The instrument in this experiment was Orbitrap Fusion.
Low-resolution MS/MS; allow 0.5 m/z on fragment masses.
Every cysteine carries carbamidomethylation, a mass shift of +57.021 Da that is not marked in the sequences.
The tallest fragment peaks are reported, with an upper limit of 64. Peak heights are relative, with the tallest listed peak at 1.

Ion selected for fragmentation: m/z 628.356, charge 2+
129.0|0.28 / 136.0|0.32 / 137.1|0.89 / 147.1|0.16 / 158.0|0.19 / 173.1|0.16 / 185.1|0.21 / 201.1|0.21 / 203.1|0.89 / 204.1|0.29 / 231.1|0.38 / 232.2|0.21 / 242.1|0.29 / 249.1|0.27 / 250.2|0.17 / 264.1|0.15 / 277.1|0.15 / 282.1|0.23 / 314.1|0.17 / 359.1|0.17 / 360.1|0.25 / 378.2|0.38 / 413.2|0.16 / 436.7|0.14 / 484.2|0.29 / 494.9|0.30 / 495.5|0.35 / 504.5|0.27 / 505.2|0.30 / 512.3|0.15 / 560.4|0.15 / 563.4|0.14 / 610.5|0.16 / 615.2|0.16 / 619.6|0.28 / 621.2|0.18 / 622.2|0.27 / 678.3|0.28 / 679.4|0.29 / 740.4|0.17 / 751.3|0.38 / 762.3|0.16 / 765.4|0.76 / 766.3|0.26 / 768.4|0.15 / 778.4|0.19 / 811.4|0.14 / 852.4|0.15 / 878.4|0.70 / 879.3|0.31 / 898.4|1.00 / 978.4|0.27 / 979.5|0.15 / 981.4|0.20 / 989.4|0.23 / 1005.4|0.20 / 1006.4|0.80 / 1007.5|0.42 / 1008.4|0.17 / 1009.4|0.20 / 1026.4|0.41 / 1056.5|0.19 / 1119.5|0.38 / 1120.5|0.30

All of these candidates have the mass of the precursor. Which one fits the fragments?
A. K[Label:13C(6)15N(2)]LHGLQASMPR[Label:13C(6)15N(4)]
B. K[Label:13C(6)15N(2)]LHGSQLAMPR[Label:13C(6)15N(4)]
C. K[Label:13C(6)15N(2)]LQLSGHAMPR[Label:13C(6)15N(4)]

Answer: C
Looking at matched b and y ions, we get 7 for A, 8 for B and 13 for C.

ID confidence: very strong
Explained peaks:
  1006.4 y(9)
  765.4 y(7)
  878.4 y(8)
  1007.5 y(9) 13C
  1119.5 y(10)
  378.2 b(3)
  879.3 y(8) 13C
  1120.5 y(10) 13C
  484.2 y(4)
  619.6 p-H2O²⁺
  678.3 y(6)
  766.3 y(7) 13C
  360.1 b(3)-H2O
  989.4 y(9)-NH3
  282.1 y(2)
  185.1 y(1)
  621.2 y(5)
  250.2 b(2)
  413.2 y(3)
  560.4 y(10)²⁺ or b(5)-H2O
  264.1 y(2)-H2O